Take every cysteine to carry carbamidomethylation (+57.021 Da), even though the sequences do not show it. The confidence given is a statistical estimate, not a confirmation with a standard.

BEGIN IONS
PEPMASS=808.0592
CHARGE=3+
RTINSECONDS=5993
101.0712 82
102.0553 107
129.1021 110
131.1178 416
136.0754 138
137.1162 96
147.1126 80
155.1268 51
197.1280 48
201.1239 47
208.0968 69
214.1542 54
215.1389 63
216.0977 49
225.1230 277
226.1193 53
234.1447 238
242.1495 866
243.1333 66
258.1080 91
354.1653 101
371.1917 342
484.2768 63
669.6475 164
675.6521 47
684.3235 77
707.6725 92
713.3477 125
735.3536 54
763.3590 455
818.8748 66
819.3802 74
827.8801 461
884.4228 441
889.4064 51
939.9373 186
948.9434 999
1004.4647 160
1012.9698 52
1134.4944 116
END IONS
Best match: QRLQELEGTYEENERALESK (0.90)
PTMs: none | Formula: C101H164N30O39 | Mass error: -8.8 ppm | Share of listed intensity explained: 80% | Cleavages seen: 9 of 19 | Source protein: Laminin subunit beta-2 (LAMB2, P55268) | Location: 1750-1769 | Taxon: Homo sapiens | Precursor neutral mass: 2421.156 Da
Peak identities: {"147.1126": "y1", "234.1447": "y2", "684.3235": "y11^2+", "763.3590": "y13^2+", "827.8801": "y14^2+", "884.4228": "y15^2+", "948.9434": "y16^2+", "1012.9698": "y17^2+", "675.6521": "y17^3+", "713.3477": "y18^3+", "129.1021": "y1-H2O", "818.8748": "y14-H2O^2+", "939.9373": "y16-H2O^2+", "1004.4647": "y17-NH3^2+", "101.0712": "a1", "214.1542": "int. LQ-CO", "215.1389": "int. EL-CO", "225.1230": "int. EL-H2O", "242.1495": "int. LQ", "243.1333": "int. EL", "258.1080": "int. QE", "371.1917": "int. LQE", "484.2768": "int. LQEL", "102.0553": "E immonium", "136.0754": "Y immonium", "819.3802": "y14-H2O^2+ 13C"}

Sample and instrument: The sample material stems from Homo sapiens. Recorded for this sample: material: prostate tissue (FFPE radical prostatectomy); extract: whole cell protein extract, SAX fractionated; method: Super-SILAC spike-in reference, Q Exactive. The fragments were produced by HCD.